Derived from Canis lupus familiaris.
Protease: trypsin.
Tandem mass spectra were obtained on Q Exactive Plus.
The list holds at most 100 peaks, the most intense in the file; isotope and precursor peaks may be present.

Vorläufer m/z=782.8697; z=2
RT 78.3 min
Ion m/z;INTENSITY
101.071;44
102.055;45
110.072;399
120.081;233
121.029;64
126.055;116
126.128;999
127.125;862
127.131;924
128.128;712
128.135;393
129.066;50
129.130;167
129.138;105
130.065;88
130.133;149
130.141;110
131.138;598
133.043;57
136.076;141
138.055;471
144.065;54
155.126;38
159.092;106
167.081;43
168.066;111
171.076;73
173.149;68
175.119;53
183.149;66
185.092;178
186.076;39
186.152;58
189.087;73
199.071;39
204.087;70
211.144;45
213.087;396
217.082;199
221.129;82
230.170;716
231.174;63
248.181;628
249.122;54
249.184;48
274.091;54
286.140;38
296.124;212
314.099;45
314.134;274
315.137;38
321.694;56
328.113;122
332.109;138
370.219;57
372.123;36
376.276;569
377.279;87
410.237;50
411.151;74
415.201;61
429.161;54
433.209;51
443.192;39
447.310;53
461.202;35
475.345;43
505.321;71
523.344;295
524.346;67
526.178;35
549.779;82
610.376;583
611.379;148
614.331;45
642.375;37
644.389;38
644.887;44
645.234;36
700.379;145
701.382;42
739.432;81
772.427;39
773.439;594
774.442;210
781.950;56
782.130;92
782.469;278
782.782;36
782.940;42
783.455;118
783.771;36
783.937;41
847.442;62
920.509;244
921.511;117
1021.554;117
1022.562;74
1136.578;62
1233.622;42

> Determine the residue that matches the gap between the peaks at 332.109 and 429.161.
A residue mass of 97.053, that of proline (P), matches the observed gap of 97.052.

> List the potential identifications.
1. TDDPDTFYSFK(+229.16)	0.99

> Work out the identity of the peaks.
120.081 = imm F | 126.128 = tag reporter | 127.125 = tag reporter | 127.131 = tag reporter | 128.128 = tag reporter | 128.135 = tag reporter | 129.130 = tag reporter | 129.138 = tag reporter | 130.133 = tag reporter | 130.141 = tag reporter | 131.138 = tag reporter | 136.076 = imm Y | 189.087 = a2 | 199.071 = b2-H2O | 217.082 = b2 | 230.170 = whole tag | 231.174 = whole tag iso1 | 296.124 = internal-PDT-H2O | 314.099 = b3-H2O | 314.134 = internal-PDT | 315.137 = internal-PDT iso1 | 328.113 = internal-DDP | 332.109 = b3 | 376.276 = y1 | 377.279 = y1 iso1 | 411.151 = b4-H2O | 429.161 = b4 | 461.202 = internal-PDTF | 523.344 = y2 | 524.346 = y2 iso1 | 526.178 = b5-H2O | 610.376 = y3 | 611.379 = y3 iso1 | 645.234 = b6 | 773.439 = y4 | 774.442 = y4 iso1 | 920.509 = y5 | 921.511 = y5 iso1 | 1021.554 = y6 | 1022.562 = y6 iso1 | 1136.578 = y7 | 1233.622 = y8

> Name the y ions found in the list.
y1, y2, y3, y4, y5, y6, y7 and y8.

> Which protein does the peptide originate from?
Thiol proteinase inhibitor (A0A8C0SVC3), residues 65 to 75 (other genes whose proteins hold it: 2).

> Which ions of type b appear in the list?
b2, b3, b4 and b6.